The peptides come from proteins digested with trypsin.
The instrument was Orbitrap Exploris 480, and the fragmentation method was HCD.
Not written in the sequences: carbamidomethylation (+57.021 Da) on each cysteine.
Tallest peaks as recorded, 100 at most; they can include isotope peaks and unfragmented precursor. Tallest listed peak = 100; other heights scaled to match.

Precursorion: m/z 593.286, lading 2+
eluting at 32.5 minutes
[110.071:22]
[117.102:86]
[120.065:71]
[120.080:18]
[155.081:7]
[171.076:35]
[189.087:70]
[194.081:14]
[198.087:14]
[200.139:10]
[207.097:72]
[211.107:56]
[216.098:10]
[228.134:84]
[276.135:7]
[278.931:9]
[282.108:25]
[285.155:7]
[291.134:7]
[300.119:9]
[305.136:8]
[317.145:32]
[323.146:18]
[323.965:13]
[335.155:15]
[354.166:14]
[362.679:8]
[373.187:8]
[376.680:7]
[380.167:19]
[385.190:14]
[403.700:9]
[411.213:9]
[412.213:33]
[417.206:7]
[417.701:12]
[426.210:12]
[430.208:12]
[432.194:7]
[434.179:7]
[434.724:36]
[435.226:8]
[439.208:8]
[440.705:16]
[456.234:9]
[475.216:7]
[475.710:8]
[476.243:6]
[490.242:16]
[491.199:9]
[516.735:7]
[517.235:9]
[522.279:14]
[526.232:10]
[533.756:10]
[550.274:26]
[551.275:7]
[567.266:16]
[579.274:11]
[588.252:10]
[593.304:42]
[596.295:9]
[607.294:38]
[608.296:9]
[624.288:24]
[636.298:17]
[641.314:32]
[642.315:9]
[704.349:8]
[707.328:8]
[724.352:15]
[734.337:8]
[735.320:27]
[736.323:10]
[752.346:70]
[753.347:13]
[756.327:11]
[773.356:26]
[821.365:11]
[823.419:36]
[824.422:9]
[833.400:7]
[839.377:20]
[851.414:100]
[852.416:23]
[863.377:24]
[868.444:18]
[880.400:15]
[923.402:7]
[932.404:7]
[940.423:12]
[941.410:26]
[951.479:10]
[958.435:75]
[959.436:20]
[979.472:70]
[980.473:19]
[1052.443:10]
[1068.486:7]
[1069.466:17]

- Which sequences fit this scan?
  {"VQGQHGPFQST": 0.99}

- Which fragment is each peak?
  851.414 [b8]; 228.134 [b2]; 958.435 [y9]; 207.097 [y2]; 120.065 [y1]; 189.087 [y2-H2O]; 979.472 [b9]; 211.107 [b2-NH3]; 607.294 [b6]; 823.419 [a8]; 317.145 [y3-H2O]; 941.410 [y9-NH3]; 550.274 [b5]; 773.356 [y7]; 852.416 [b8 13C]; 110.071 [imm. H]; 959.436 [y9 13C]; 980.473 [b9 13C]; 380.167 [GQHG internal]; 120.080 [imm. F]; 323.146 [GQH internal]; 1069.466 [y10-NH3]; 636.298 [y6]; 490.242 [b9++]; 335.155 [y3]; 522.279 [a5]; 198.087 [QS-H2O internal]; 426.210 [b8++]; 940.423 [y9-H2O]; 430.208 [GPFQ internal]; 417.701 [b8-NH3++]; 756.327 [y7-NH3]; 579.274 [y5]; 951.479 [a9]; 200.139 [a2]; 533.756 [b10++]; 216.098 [QS internal]; 824.422 [a8 13C]; 608.296 [b6 13C]; 704.349 [b7]; 373.187 [PFQ internal]; 439.208 [HGPF internal]; 276.135 [FQ internal]; 285.155 [b3]; 417.206 [b8-H2O++]; 551.275 [b5 13C]; 155.081 [GP internal]; 1068.486 [y10-H2O]; 833.400 [b8-H2O]

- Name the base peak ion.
  That's b8 at m/z 851.414, in other words the first 8 residues (VQGQHGPF), charge 1+.

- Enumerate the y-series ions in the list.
  y1, y2, y3, y5, y6, y7 and y9.

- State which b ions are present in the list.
  b2, b3, b5, b6, b7, b8, b9 and b10.

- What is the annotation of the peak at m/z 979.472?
  The signal at m/z 979.472 is annotated b9: the first 9 residues (VQGQHGPFQ), charge 1+.